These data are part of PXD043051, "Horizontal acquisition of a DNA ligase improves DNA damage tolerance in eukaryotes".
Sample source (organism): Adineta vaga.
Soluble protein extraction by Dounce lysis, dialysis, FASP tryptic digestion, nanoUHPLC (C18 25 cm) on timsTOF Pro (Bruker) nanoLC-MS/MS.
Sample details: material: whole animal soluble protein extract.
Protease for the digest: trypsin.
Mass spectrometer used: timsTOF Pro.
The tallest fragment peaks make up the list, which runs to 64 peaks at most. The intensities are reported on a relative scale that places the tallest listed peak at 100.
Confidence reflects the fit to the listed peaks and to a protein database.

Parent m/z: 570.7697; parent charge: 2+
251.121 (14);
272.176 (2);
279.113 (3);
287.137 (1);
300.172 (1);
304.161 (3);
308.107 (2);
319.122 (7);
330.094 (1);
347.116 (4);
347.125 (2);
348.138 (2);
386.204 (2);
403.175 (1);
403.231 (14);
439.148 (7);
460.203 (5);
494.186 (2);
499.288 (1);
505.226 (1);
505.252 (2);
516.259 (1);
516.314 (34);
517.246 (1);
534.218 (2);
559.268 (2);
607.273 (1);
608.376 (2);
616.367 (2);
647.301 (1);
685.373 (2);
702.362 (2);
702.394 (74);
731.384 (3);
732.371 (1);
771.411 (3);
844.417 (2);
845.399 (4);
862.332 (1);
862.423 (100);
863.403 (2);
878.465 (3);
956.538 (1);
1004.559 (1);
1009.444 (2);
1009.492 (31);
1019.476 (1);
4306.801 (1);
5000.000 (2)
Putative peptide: MFC(cam)WLVER
Posterior probability: 0.99
Mods: carbamidomethylation on C3
Elemental formula: C52H77N13O12S2
Theoretical neutral mass: 1139.5256 Da
Precursor error: -0.7 ppm
Matched intensity: 89%
Bonds covered: 6 of 7
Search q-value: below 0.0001
Observed mass: 1139.525 Da
Assigned peaks: a(2) 251.121, int. WL-CO 272.176, b(2) 279.113, y(2)-NH3 287.137, int. WL 300.172, y(2) 304.161, int. FC(cam) 308.107, int. C(cam)W-CO 319.122, int. C(cam)W 347.116, y(3)-NH3 386.204, y(3) 403.231, b(3) 439.148, int. C(cam)WL 460.203, int. FC(cam)W 494.186, y(4)-NH3 499.288, y(7)++ 505.252, y(4) 516.314, int. C(cam)WLV 559.268, int. FC(cam)WL 607.273, y(5)-NH3 685.373, y(5) 702.394, y(6)-H2O 844.417, y(6)-NH3 845.399, y(6) 862.423, y(7) 1009.492